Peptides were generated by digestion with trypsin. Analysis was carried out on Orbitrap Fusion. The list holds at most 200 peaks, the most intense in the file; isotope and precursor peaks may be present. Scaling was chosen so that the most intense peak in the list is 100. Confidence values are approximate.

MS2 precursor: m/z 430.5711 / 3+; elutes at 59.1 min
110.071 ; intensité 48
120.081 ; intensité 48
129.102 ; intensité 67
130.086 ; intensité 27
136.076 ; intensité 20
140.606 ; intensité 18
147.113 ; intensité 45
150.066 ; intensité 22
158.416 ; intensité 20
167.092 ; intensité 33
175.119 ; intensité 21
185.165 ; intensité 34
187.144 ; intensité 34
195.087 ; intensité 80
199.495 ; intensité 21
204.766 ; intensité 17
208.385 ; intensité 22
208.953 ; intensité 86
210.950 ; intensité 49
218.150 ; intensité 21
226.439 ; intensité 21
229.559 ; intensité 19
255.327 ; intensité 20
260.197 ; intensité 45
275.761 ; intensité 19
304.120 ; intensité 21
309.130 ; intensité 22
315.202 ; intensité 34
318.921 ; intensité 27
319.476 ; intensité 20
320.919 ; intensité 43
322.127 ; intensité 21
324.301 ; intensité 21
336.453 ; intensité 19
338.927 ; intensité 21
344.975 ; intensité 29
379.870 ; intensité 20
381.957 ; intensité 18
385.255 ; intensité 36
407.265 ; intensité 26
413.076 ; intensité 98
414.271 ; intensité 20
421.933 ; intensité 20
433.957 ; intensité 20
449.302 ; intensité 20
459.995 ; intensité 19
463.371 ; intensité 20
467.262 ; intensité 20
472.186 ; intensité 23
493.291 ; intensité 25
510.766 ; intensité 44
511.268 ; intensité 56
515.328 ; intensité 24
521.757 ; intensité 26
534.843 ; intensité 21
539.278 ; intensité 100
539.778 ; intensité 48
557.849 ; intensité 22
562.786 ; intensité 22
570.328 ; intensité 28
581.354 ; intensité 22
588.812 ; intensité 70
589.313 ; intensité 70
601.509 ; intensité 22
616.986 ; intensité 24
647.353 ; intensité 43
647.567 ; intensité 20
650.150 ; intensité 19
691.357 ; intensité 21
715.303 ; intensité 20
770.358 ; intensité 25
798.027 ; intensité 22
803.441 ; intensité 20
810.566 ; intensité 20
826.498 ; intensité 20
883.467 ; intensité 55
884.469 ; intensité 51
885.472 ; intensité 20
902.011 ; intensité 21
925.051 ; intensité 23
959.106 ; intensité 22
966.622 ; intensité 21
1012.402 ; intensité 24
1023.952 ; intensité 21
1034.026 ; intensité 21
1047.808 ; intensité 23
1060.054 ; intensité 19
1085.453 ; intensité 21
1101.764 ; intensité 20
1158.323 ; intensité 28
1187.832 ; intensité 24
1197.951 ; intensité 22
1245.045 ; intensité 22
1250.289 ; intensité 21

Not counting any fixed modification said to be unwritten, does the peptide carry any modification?
None.

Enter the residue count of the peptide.
It has 11 residues.

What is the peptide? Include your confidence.
IVGHNAQYFLK (confident)

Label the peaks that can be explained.
y1+ at 147.113, y2+ at 260.197, y3+ at 407.265, y4+ at 570.328, y7+ at 883.467, y8++ at 510.766, y9++ at 539.278, y10++ at 588.812, y1-H2O+ at 129.102, y1-NH3+ at 130.086, a2+ at 185.165, int(GHN) at 309.130, imm H at 110.071, imm F at 120.081, imm Y at 136.076, y8++ 13C at 511.268, y9++ 13C at 539.778, y10++ 13C at 589.313, y7+ 13C at 884.469, y7+ 13C2 at 885.472

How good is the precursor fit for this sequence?
The mass error is -1.0 ppm, as the calculated m/z is 430.5715.